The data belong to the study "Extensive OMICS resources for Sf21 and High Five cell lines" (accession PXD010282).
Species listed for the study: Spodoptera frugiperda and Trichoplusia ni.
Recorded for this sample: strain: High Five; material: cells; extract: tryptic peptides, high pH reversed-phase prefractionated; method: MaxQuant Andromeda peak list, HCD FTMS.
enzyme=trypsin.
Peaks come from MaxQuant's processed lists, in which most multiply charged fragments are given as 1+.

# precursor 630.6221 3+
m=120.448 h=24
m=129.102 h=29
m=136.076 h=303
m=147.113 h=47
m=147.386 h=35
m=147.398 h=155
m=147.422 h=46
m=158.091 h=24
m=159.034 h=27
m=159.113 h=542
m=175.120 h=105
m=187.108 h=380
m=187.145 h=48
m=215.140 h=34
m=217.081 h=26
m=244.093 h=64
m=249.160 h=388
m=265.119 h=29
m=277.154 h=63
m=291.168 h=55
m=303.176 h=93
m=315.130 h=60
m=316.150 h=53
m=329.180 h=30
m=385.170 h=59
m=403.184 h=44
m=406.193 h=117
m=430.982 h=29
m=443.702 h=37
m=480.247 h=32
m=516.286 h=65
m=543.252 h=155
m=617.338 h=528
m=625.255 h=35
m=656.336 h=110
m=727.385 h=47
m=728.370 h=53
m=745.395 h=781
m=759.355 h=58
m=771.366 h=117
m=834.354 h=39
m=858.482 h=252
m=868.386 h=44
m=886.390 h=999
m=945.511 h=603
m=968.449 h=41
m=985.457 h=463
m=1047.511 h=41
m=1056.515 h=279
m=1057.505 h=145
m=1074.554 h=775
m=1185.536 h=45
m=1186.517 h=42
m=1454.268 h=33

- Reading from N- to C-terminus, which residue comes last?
  Lysine, symbol K.

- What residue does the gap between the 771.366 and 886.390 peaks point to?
  The gap amounts to 115.024; the matching residue is asparagine (N) with deamidation at residue mass 115.027.

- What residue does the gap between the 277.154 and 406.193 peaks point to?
  The spacing comes out at 129.039. That corresponds to glutamate (E), residue mass 129.043.

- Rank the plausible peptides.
  IYENANEAVN[Deamidated]DIHDGSK
Match probability: 0.99

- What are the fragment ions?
  y1-H2O 129.102
imm(Y) 136.076
y1 147.113
a2 249.160
b2 277.154
y3 291.168
internal ENA 315.130
b3 406.193
y8(2+) 443.702
y5 543.252
y6 656.336
y7 771.366
b7 834.354
y8-H2O 868.386
y8 886.390
y9 985.457
y11 1185.536

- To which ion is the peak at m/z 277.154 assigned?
  Peak at m/z 277.154, assigned b2: the first 2 residues (IY), charge 1+.